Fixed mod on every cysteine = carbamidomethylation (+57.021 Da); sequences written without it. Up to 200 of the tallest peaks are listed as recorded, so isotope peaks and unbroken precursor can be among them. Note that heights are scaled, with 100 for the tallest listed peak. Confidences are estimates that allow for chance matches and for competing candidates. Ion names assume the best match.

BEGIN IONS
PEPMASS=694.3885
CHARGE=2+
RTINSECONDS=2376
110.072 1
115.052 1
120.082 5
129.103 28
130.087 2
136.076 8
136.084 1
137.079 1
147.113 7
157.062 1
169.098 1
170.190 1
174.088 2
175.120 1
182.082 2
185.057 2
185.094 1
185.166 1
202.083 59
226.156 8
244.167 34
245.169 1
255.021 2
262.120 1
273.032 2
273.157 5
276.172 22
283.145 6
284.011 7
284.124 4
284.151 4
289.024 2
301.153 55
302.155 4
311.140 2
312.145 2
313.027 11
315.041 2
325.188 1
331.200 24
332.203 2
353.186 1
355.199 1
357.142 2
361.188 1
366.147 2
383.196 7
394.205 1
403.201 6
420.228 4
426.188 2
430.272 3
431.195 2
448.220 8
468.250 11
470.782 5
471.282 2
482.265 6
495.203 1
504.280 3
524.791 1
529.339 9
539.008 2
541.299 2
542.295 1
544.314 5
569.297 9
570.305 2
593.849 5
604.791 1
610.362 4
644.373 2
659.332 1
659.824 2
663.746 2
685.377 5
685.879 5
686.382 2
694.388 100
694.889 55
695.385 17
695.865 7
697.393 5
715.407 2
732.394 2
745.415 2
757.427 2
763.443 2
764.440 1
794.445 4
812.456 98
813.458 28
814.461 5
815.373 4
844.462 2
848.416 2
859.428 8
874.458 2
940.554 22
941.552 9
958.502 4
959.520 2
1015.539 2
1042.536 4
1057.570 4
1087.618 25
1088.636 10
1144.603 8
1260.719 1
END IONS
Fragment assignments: y1+ (147.11), y2+ (244.17), y3+ (331.20), y4+ (430.27), y5+ (529.34), y6+ (644.37), y7+ (715.41), y8+ (812.46), y9+ (940.55), y9++ (470.78), y10+ (1087.62), y10++ (544.31), y11++ (593.85), b2+ (202.08), b3+ (301.15), b4+ (448.22), b8+ (859.43), b9+ (958.50), b10+ (1057.57), b11+ (1144.60), y1-H2O+ (129.10), y1-NH3+ (130.09), y2-H2O+ (226.16), y7-H2O+ (697.39), y8-H2O+ (794.45), b2-NH3+ (185.06), b3-H2O+ (283.15), b3-NH3+ (284.12), b4-NH3+ (431.20), a2+ (174.09), a3+ (273.16), a4+ (420.23), precursor-H2O++ (685.38), precursor-NH3++ (685.88), precursor++ (694.39), internal PA (169.10), internal SP (185.09), internal FK (276.17), internal NVF (361.19), internal PADV (383.20), internal PADVV (482.27), internal PADVVS (569.30), immonium F (120.08), y2+ 13C (245.17), b3+ 13C (302.16), y3+ 13C (332.20), y9++ 13C (471.28), internal PADVVS 13C (570.31), precursor-NH3++ 13C (686.38), precursor++ 13C (694.89), precursor++ 13C2 (695.39), y8+ 13C (813.46), y8+ 13C2 (814.46), y9+ 13C (941.55)
Leading candidate: SNVFKPADVVSPK
How sure: 0.99
Modified residues: none; Formula: C63H102N16O19; Monoisotopic mass: 1386.7507 Da; Precursor error: +8.4 ppm; From protein: C3a anaphylatoxin chemotactic receptor (C3AR1, Q16581); Position in protein: 256-268; Organism: Homo sapiens; Order taken from the database: S1-N2

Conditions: The sample was sourced from Homo sapiens. Fragmentation was done with HCD.